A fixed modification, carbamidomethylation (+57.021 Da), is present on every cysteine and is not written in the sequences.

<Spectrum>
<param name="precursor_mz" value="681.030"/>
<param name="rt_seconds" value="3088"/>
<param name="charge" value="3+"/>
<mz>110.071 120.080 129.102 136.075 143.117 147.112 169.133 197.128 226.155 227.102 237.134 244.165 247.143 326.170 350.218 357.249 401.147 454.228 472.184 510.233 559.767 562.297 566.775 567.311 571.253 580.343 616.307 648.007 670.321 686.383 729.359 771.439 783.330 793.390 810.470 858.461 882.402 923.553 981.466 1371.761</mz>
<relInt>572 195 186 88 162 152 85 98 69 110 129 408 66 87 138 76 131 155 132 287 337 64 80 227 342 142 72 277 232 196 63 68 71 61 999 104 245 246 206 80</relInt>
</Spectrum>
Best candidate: [Carbamyl]-VPEMAVPDVHLPEVQLPK
Match probability: 99%
Other candidates: n/a
Modifications: carbamylation on the N-terminus; Chemical formula: C92H149N23O27S; Intensity explained: 78%
Peaks accounted for: imm. H (110.071) | y1-H2O (129.102) | y1 (147.112) | internal-VP-CO (169.133) | internal-VP (197.128) | y2-H2O (226.155) | internal-PE (227.102) | internal-VH (237.134) | y2 (244.165) | internal-PEV (326.170) | internal-VHL (350.218) | y3 (357.249) | internal-PEVQ (454.228) | b10(2+) (559.767) | internal-PDVHL (562.297) | internal-PEVQL (567.311) | b5 (571.253) | y10(2+) (580.343) | b11(2+) (616.307) | b6 (670.321) | y12(2+) (686.383) | b13(2+) (729.359) | y14(2+) (771.439) | y7 (810.470) | b8 (882.402) | y8 (923.553) | b9 (981.466) | y12 (1371.761)

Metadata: Species: Homo sapiens. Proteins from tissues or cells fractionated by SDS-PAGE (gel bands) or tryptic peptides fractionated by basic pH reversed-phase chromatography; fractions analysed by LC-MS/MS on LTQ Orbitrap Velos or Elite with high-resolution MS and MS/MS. Sample conditions: clinical group: histologically normal; time: adult; material: lung; extract: SDS-PAGE gel protein fractionation; method: gel fractionation, LTQ Orbitrap Velos; fraction: 20. Enzymatic digestion was performed using trypsin. Acquired with HCD fragmentation.